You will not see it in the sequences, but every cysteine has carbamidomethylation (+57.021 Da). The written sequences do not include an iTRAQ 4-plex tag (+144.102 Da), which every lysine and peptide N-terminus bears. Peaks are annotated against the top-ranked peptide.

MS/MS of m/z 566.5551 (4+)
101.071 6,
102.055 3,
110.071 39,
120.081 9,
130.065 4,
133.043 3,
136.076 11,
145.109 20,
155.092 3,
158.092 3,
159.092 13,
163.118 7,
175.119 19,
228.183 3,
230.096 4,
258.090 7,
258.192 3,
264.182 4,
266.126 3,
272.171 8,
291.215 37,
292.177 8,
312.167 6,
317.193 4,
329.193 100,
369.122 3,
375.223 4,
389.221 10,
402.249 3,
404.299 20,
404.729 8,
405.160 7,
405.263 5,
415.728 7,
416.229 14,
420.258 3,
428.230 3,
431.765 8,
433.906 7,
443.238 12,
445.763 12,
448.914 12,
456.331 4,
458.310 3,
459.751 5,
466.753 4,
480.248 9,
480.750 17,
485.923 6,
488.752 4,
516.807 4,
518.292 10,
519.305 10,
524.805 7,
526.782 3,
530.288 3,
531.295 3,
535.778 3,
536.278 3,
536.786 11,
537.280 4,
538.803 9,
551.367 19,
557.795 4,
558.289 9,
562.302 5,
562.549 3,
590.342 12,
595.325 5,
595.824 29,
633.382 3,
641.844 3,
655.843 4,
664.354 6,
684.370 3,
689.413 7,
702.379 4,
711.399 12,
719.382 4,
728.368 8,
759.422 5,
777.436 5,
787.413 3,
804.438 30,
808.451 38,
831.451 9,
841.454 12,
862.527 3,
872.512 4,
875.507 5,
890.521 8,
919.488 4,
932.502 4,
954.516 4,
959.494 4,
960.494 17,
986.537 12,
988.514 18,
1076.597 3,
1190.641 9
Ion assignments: y1 +K 291.215 | y2 +L 404.299 | y3 +F 551.367 | y4 +C 711.399 | y5 +P 808.451 | y5²⁺ 404.729 | y11²⁺ 787.413 | b3 +SKE 633.382 | b3²⁺ 317.193 | b5 +GS 777.436 | b5²⁺ 389.221 | b6 +I 890.521 | b6²⁺ 445.763 | b7 +W 1076.597 | b7²⁺ 538.803 | b8 +N 1190.641 | b8²⁺ 595.824 | b9²⁺ +H 664.354 | b9³⁺ 443.238 | b10³⁺ +Q 485.923 | y6-NH3 919.488 | b5-H2O 759.422 | b6-H2O 872.512 | b7-NH3²⁺ 530.288 | b9-NH3²⁺ 655.843 | b10-H2O²⁺ 719.382 | a6 862.527 | prec-NH3⁴⁺ 562.302 | internal-PCF 405.160 | Q immonium 101.071 | E immonium 102.055 | H immonium 110.071 | F immonium 120.081 | C(cam) immonium 133.043 | W immonium 159.092 | whole tag 145.109 | prec-NH3⁴⁺ M+1 562.549
Likeliest peptide: SKEGSIWNHQPCFLK
Confidence: 0.99
Mods: only the fixed ones
Elemental formula: C94[13C]9H159N26[15N]3O26S
Error: -1.4 ppm
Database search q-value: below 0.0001
From protein: Vesicular integral-membrane protein VIP36 (Lman2, Q9DBH5)
Precursor neutral mass: 2262.191 Da
Stretches of unproven order: S1-E3

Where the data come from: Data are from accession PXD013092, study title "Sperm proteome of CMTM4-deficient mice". The sample material stems from Mus musculus. Sample conditions: material: sperm; itraq mix: Cmtm4 knockout and wild type. Proteins were subjected to digestion with trypsin. These spectra were measured on Q Exactive.